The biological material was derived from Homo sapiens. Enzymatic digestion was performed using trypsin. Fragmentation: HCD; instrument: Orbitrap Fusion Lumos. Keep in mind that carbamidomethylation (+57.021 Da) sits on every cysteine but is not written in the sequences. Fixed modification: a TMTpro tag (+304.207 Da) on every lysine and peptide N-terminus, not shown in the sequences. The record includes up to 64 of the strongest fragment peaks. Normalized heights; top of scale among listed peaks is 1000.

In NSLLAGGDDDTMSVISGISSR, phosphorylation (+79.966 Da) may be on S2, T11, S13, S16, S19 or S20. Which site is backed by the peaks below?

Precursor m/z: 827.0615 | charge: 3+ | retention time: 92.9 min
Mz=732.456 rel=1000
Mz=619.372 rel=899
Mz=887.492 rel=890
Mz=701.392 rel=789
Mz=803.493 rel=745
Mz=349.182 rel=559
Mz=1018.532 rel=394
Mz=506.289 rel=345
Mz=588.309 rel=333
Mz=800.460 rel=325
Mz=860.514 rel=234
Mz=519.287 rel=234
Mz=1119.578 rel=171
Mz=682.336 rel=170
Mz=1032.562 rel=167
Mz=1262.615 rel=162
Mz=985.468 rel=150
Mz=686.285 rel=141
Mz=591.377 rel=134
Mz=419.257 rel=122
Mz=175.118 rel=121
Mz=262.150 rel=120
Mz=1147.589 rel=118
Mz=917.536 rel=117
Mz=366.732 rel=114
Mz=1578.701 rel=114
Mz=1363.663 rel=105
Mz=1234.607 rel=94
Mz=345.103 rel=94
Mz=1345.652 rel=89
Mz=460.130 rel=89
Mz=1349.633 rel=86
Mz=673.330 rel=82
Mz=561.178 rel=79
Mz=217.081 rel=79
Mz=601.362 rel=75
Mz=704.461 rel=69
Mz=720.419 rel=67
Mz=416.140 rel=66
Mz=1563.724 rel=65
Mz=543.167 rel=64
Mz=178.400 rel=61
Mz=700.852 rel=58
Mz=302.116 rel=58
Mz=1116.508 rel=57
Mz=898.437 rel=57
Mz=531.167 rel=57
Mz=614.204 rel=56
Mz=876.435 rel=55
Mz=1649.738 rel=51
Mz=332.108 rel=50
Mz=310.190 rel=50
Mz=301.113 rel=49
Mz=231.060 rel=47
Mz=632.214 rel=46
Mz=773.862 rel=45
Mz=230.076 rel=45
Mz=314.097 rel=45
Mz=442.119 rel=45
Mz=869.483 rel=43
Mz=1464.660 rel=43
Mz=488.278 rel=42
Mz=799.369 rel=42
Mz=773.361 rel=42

The site is S16, and the peptide is written NSLLAGGDDDTMSVIS(+79.97)GISSR. Fits S16, not S13: y6 at 686.285, y7 at 799.369 and y8 at 898.437. For y3 at 349.182 and y5 at 519.287, S16 gives a match and placement on S19 gives none. ion(s): y2 at 262.150, y3 at 349.182 and y5 at 519.287 | fits: S16 | does not fit: S20.

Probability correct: 0.99
What each peak is: 175.12 = y1, 217.08 = int DT, 230.08 = int GGD, 231.06 = int DD, 262.15 = y2, 301.11 = int AGGD, 314.10 = int DDT-H2O, 332.11 = int DDT, 345.10 = int GGDD, 349.18 = y3, 419.26 = b1, 488.28 = b2-H2O, 506.29 = b2, 519.29 = y5, 588.31 = y6-H3PO4, 591.38 = a3, 601.36 = b3-H2O, 619.37 = b3, 686.29 = y6, 701.39 = y7-H3PO4, 704.46 = a4, 732.46 = b4, 799.37 = y7, 800.46 = y8-H3PO4, 803.49 = b5, 860.51 = b6, 887.49 = y9-H3PO4, 898.44 = y8, 917.54 = b7, 985.47 = y9, 1018.53 = y10-H3PO4, 1032.56 = b8, 1116.51 = y10, 1119.58 = y11-H3PO4, 1147.59 = b9, 1234.61 = y12-H3PO4, 1262.62 = b10, 1345.65 = b11-H2O, 1349.63 = y13-H3PO4, 1363.66 = b11, 1464.66 = y14-H3PO4, 1563.72 = b13-H2O, 1578.70 = y16-H3PO4, 1649.74 = y17-H3PO4